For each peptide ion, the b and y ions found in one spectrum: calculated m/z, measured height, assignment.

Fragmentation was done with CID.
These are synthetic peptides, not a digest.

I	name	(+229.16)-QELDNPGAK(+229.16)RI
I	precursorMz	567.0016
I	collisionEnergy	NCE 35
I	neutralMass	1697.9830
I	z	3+
358.229 = 3 = b1; 387.263 = 2 = y5^2; 487.271 = 7 = b2; 492.811 = 100 = y7^2; 550.325 = 2 = y8^2;
600.355 = 3 = b3; 606.867 = 5 = y9^2; 671.388 = 3 = y10^2; 706.401 = 3 = b9^2; 715.382 = 76 = b4;
716.498 = 29 = y4; 773.519 = 8 = y5; 829.425 = 7 = b5
$$$$

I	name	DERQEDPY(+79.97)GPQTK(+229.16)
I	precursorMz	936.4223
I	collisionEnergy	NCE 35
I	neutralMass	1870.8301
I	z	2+
376.276 = 3 = y1; 477.323 = 2 = y2; 529.237 = 3 = b4; 658.279 = 17 = b5; 702.435 = 2 = y4;
759.456 = 4 = y5; 773.306 = 100 = b6; 814.388 = 6 = y11^2; 870.359 = 19 = b7; 878.909 = 30 = y12^2;
1002.486 = 8 = y6; 1099.539 = 83 = y7; 1113.388 = 1 = b8; 1214.566 = 4 = y8; 1395.521 = 1 = b11
$$$$

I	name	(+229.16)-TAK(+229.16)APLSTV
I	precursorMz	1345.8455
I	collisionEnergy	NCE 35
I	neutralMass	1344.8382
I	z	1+
402.255 = 1 = b2; 419.250 = 1 = y4; 759.513 = 76 = b3; 830.550 = 100 = b4; 927.603 = 5 = b5;
944.598 = 11 = y7; 1015.635 = 16 = y8; 1040.687 = 33 = b6; 1127.719 = 27 = b7; 1228.767 = 25 = b8
$$$$

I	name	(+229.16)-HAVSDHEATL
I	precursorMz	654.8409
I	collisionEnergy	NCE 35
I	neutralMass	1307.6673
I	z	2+
233.150 = 1 = y2; 367.229 = 2 = b1; 438.266 = 11 = b2; 503.251 = 70 = b7^2; 537.335 = 8 = b3;
538.770 = 100 = b8^2; 570.288 = 7 = y5; 589.294 = 40 = b9^2; 624.367 = 5 = b4; 739.394 = 15 = b5;
772.347 = 3 = y7; 871.416 = 1 = y8; 876.453 = 7 = b6; 942.453 = 2 = y9; 1005.495 = 2 = b7;
1076.532 = 1 = b8
$$$$